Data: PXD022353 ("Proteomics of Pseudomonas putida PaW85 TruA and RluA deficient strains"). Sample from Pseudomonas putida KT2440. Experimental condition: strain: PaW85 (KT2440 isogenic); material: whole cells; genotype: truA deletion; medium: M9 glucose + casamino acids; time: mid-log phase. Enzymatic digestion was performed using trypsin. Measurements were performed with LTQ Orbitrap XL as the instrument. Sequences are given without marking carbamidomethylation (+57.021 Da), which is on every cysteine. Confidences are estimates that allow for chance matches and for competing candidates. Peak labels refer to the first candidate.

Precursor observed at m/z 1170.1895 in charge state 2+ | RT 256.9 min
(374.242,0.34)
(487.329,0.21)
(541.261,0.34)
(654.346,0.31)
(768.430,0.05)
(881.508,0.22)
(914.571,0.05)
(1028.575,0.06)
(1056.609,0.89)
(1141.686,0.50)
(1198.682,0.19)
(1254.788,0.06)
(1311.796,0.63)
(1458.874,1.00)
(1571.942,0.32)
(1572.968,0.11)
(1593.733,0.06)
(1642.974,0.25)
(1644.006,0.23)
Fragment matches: y4 (374.242); y5 (487.329); y10 (914.571); y13 (1141.686); y14 (1254.788); y15 (1311.796); y16 (1458.874); y17 (1571.942); y18 (1642.974); y23²⁺ (1056.609); b8 (768.430); b9 (881.508); b10 (1028.575); b12 (1198.682); internal-PGDTVA (541.261)
Best hit: VKPGDTVAIFGLGGIGLSAVIGAVK
Chance of being right: 0.90
Could also be: n/a
Calculated mass: 2338.3624 Da
Explained intensity: 88%
Bond coverage: 10 of 24
From protein: S-(hydroxymethyl)glutathione dehydrogenase (frmA, Q88MF5)
Measured neutral mass: 2338.364 Da